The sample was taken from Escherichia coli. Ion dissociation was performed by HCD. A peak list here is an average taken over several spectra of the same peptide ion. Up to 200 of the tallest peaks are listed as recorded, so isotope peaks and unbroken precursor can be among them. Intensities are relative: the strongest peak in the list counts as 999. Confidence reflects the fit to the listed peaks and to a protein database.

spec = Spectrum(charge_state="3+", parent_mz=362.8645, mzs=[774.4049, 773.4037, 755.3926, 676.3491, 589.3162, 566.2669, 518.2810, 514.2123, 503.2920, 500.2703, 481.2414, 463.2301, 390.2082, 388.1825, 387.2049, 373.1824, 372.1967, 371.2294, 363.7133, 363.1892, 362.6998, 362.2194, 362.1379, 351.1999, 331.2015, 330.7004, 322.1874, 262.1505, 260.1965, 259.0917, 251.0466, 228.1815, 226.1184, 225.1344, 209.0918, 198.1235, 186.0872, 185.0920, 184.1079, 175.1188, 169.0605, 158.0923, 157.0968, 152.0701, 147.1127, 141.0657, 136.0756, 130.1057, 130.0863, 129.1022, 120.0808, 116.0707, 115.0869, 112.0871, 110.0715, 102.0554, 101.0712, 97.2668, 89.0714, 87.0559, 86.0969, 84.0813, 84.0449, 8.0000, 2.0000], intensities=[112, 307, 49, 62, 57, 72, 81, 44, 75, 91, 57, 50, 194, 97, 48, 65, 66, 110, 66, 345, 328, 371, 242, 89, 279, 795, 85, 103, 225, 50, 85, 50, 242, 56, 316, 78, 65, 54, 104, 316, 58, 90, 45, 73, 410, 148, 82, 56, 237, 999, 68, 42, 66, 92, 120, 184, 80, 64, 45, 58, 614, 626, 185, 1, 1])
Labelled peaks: 147.1127 = y1 +K, 260.1965 = y2 +L, 518.2810 = y4 +EE, 589.3162 = y5 +A, 676.3491 = y6 +S, 773.4037 = y7 +P, 387.2049 = y7²⁺, 186.0872 = b2 +AN, 129.1022 = y1-H2O, 130.0863 = y1-NH3, 371.2294 = y3-H2O, 500.2703 = y4-H2O, 755.3926 = y7-H2O, 169.0605 = b2-NH3, 481.2414 = b5-NH3, 158.0923 = a2, 514.2123 = internal PSAEE, 84.0449 = Imm-E-H2O, 84.0813 = Imm-K-NH3, 86.0969 = Imm-L/I, 87.0559 = Imm-N, 102.0554 = Imm-E, 130.1057 = y1-H2O M+1, 774.4049 = y7 M+1
Match: ANKPSAEELK
Match probability: 0.99
Not ruled out: -
Modified residues: none; Calculated mass: 1085.5717 Da; Bond coverage: 7 of 9; Protein match: Peptide methionine sulfoxide reductase MsrB (msrB, P0A746); Residues: 2-11; Protein's organism: Escherichia coli; Residues the ladder does not order: A1-N2